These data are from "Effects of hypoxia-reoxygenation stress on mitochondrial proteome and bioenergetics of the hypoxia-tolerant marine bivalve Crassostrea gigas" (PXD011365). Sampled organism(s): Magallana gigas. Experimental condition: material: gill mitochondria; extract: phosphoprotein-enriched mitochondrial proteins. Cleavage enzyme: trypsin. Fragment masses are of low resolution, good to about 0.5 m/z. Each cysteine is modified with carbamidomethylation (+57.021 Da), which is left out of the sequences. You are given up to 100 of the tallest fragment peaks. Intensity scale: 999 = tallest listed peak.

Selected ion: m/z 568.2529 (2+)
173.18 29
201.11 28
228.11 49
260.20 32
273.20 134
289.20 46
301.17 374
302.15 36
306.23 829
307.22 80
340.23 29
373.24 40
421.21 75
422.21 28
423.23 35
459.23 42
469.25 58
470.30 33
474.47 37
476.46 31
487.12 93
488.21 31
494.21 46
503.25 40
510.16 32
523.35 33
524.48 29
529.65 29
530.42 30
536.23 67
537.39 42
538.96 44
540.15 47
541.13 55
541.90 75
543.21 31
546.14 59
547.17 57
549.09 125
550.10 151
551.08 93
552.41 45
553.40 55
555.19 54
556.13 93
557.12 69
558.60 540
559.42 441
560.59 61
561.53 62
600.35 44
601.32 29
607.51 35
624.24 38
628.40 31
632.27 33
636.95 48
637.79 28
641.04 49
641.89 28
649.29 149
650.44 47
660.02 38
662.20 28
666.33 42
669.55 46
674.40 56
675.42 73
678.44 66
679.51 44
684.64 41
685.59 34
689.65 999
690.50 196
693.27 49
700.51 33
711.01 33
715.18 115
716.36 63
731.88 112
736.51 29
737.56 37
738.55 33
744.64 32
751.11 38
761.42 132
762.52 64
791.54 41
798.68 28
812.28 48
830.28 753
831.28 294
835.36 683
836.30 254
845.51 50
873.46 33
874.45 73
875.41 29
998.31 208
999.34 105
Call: HYWLDDMR
P(correct): 99%
Also possible: nothing close
PTMs: none
Monoisotopic mass: 1134.4917 Da
Explained intensity: 44%
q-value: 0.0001
What each peak is: y2+ 306.23, b6+ 830.28, y6+ 835.36, b2+ 301.17, b6+ isotope 831.28, y6+ isotope 836.30, y7+ 998.31, y5+ 649.29, a2+ 273.20, b5+ 715.18, y7+ isotope 999.34, b3+ 487.12, y3+ 421.21, y4+ 536.23, b5+ isotope 716.36, b3-H2O+ 469.25, b6-H2O+ 812.28, y5+ isotope 650.44, b4+ 600.35, a3+ 459.23, b3+ isotope 488.21, y3+ isotope 422.21